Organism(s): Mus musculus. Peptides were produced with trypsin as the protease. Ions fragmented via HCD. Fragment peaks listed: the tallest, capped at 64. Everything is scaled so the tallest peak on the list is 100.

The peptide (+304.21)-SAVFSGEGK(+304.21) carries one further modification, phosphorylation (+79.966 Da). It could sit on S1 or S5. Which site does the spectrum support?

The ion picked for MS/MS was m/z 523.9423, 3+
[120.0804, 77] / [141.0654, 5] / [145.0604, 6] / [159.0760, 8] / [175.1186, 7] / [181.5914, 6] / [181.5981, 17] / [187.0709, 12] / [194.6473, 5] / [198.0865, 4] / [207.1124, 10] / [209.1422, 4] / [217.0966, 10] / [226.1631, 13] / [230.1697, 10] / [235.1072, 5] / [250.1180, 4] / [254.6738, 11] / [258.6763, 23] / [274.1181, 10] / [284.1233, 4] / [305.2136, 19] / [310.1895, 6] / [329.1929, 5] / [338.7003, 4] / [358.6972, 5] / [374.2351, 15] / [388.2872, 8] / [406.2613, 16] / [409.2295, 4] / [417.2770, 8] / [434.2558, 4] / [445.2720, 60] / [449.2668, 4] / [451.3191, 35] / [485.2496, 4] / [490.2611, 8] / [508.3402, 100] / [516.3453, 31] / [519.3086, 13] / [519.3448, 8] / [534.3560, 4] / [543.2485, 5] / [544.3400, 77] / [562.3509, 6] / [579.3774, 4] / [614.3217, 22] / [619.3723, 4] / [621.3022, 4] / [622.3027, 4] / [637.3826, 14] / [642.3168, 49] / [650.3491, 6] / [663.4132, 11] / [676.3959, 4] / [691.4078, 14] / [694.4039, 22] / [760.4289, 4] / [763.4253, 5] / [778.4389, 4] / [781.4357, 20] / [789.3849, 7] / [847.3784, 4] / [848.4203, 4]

The site is S1, that is, (+304.21)-S(+79.97)AVFSGEGK(+304.21). b3 at 642.3168, y5 at 781.4357 and b4 at 789.3849 will fit S1 but will not fit S5.

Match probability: 0.99
Peak annotations:
451.3191 y1
226.1631 y1++
508.3402 y2
254.6738 y2++
637.3826 y3
694.4039 y4
781.4357 y5
543.2485 b2
642.3168 b3
789.3849 b4
619.3723 y3-H2O
310.1895 y3-H2O++
676.3959 y4-H2O
338.7003 y4-H2O++
763.4253 y5-H2O
445.2720 b2-H3PO4
544.3400 b3-H3PO4
691.4078 b4-H3PO4
778.4389 b5-H3PO4
614.3217 a3
145.0604 int(SG)
159.0760 int(GE-CO)
187.0709 int(GE)
207.1124 int(FS-CO)
217.0966 int(FS-H2O)
235.1072 int(FS)
120.0804 imm(F)
305.2136 whole tag